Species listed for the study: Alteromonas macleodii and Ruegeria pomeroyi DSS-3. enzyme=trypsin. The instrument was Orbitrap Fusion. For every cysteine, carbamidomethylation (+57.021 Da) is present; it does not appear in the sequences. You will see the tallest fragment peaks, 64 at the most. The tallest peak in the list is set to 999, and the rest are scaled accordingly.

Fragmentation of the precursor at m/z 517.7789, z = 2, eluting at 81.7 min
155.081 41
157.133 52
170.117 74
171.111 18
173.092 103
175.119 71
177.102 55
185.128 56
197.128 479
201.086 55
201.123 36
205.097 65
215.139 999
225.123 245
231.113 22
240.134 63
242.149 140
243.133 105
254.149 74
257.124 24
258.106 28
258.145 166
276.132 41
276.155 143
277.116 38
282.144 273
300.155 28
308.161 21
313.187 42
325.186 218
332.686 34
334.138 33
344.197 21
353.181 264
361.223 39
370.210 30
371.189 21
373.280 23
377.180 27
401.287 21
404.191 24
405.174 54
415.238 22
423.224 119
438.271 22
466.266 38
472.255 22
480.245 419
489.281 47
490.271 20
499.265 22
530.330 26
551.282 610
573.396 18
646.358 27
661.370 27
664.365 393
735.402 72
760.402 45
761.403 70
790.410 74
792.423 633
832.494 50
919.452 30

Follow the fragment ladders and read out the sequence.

Given a precursor m/z of 517.7789 and a charge of 2+, the neutral mass equals 1033.543 Da.

y-ion series, C-terminus onward, starting at 19.018 (water plus a proton):
y2 276.155: +257.137 = a mass that would fit E + K, or R + T
y3 423.224: +147.069 = F
y4 480.245: +57.021 = G
y5 551.282: +71.037 = A
y6 664.365: +113.083 = L/I
y7 735.402: +71.037 = A
y8 792.423: +57.021 = G
MH+ minus the last y ion: 242.13 = a mass that would fit E + L/I, or K + N

Start at 1.007 (a proton) and follow the b series from the N-terminus:
b2 243.133: +242.126 = a mass that would fit E + L/I, or K + N
b3 300.155: +57.022 = G
b4 371.189: +71.034 = A

Putting the steps together: <gap 242.126>GALAGF<gap 257.137>. This is not a full sequence. Mass does not tell L from I, so L stands for either.

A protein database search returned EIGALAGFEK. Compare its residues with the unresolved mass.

EI accounts for the 242.126 gap (calc. 242.127).
EK accounts for the 257.137 gap (calc. 257.138).
The peptide's calculated mass is 1033.544 Da.

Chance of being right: 99%
Peak identities:
215.139	a2
792.423	y8
551.282	y5
480.245	y4
664.365	y6
282.144	b3-H2O
353.181	b4-H2O
225.123	b2-H2O
258.145	y2-H2O
276.155	y2
242.149	int IGA
423.224	y3
243.133	b2
735.402	y7
205.097	int GF
185.128	int AL
177.102	int GF-CO
405.174	int AGFE
157.133	int AL-CO
313.187	int GALA
276.132	int AGF
466.266	b5-H2O
277.116	int FE
332.686	y6²⁺
334.138	int GFE
300.155	b3
646.358	y6-H2O
371.189	b4
171.111	int IG
Further peaks fit a co-eluting peptide: AEGAMTVLLK [z=2] - b2 201.086, b3 258.106, y3 373.280, y5 573.396, y8 832.494